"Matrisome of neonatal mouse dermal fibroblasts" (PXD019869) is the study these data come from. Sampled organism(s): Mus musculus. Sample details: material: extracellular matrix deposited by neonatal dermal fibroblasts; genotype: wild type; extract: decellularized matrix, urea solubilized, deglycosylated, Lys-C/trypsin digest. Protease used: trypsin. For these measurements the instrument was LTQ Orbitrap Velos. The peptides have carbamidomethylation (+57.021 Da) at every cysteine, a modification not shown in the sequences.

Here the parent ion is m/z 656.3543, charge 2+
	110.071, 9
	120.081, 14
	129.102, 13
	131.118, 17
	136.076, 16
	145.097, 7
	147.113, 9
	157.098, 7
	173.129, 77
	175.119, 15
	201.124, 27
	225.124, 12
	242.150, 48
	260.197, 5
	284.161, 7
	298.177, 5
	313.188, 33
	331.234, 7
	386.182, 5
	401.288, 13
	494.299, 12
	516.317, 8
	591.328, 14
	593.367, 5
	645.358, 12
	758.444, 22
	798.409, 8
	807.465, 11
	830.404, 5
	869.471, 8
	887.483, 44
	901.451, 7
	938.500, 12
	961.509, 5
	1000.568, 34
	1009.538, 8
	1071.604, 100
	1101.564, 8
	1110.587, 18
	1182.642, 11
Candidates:
  LPSLAFLYMEK (90%)
PTMs: none
Molecular formula: C63H98N12O16S
Calculated mass: 1310.6944 Da
Mass error: -0.3 ppm
Matched intensity: 11%
Bond coverage: 5 of 10
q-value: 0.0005
Protein: Prolargin (Prelp, Q9JK53)
Location: 145-155
Peak assignments: 147.113 y1, 830.404 y6, 901.451 y7, 1101.564 y9, 298.177 b3, 129.102 y1-H2O, 120.081 F immonium, 136.076 Y immonium
Further peaks fit a co-eluting peptide: TVTAMDVVYALK (2+), giving 201.124 b2, 260.197 y2, 331.234 y3, 494.299 y4, 593.367 y5, 807.465 y7, 938.500 y8, 1009.538 y9, 1110.587 y10